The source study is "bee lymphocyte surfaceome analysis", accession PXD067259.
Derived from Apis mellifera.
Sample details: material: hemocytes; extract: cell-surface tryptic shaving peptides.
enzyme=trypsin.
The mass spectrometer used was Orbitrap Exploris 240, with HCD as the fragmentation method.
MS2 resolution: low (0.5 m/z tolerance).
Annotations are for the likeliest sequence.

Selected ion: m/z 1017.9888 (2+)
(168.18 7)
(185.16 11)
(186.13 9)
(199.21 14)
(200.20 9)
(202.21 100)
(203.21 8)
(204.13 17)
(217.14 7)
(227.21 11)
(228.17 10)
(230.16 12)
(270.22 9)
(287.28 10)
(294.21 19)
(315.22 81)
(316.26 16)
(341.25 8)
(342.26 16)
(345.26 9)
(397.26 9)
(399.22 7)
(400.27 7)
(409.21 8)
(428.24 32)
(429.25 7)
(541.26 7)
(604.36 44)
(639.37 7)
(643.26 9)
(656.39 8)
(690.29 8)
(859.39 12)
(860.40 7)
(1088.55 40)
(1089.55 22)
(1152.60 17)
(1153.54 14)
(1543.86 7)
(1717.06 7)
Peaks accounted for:
b(2)-NH3: 185.16
b(2): 202.21
a(3): 287.28
y(2): 294.21
b(3): 315.22
y(3): 409.21
b(4): 428.24
b(4) 13C: 429.25
b(5): 541.26
b(6): 656.39
y(9): 1152.60
y(9) 13C: 1153.54
Matches:
* SNIILDVKPWDDETDM(ox)K | very high
PTMs: oxidation on M16
Calculated monoisotopic mass: 2033.9616 Da
Bond coverage: 8 of 16
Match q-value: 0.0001
Species: Apis mellifera
Order not fixed by the main ion series: S1-N2, V7-K8, P9-T14, M16-K17